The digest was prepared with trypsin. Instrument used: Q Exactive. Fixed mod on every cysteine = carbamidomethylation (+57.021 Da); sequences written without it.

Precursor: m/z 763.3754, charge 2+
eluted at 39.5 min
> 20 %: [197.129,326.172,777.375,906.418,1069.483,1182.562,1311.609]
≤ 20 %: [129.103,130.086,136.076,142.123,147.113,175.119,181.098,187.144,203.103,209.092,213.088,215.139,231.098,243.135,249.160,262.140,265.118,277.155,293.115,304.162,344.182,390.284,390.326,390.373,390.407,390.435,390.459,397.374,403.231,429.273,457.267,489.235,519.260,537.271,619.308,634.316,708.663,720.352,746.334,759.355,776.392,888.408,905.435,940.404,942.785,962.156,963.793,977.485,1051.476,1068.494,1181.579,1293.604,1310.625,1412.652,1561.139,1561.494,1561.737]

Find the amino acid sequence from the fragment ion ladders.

Charge 2+ and m/z 763.3754 put the neutral mass of the precursor at 1524.736 Da.

Reading from the C-terminal end, the y series starts at water plus a proton (19.018):
y1 175.119: +156.101 = R
y2 304.162: +129.043 = a mass that would fit E
y3 403.231: +99.069 = V
y5 619.308: +216.077 = perhaps D + T, or E + S (order unknown)
y6 720.352: +101.044 = T
y7 777.375: +57.023 = G
y8 906.418: +129.043 = E
y9 1069.483: +163.065 = Y
y10 1182.562: +113.079 = L/I
y11 1311.609: +129.047 = E
y12 1412.652: +101.043 = T
Between the last y ion and the whole peptide (MH+): 113.09 = L/I

b series | from N-terminus | start H+ (1.007):
b2 215.139: +214.132 = perhaps L/I + T (order unknown)
b3 344.182: +129.043 = E
b4 457.267: +113.085 = L/I

These steps get as far as LTELYEGT<216.077>V<129.043>R, leaving the gaps open. Each L may be isoleucine.

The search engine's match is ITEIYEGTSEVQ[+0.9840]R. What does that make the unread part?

SE accounts for the 216.077 gap (calc. 216.075).
Q[+0.9840] accounts for the 129.043 gap (calc. 129.043).
Peptide mass: 1524.731 Da (calculated).

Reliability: near certain, 99%
Labelled peaks:
| m/z | ion |
|---|---|
| 175.119 | y1 +R |
| 304.162 | y2 +Q[+0.9840] |
| 403.231 | y3 +V |
| 619.308 | y5 +SE |
| 720.352 | y6 +T |
| 777.375 | y7 +G |
| 906.418 | y8 +E |
| 1069.483 | y9 +Y |
| 1182.562 | y10 +I |
| 1311.609 | y11 +E |
| 1412.652 | y12 +T |
| 215.139 | b2 +IT |
| 344.182 | b3 +E |
| 457.267 | b4 +I |
| 888.408 | y8-H2O |
| 1051.476 | y9-H2O |
| 1293.604 | y11-H2O |
| 197.129 | b2-H2O |
| 326.172 | b3-H2O |
| 187.144 | a2 |
| 429.273 | a4 |
| 203.103 | int. TE-CO |
| 213.088 | int. TE-H2O |
| 231.098 | int. TE |
| 243.135 | int. EI |
| 249.160 | int. IY-CO |
| 265.118 | int. YE-CO |
| 277.155 | int. IY |
| 293.115 | int. YE |
| 136.076 | immonium Y |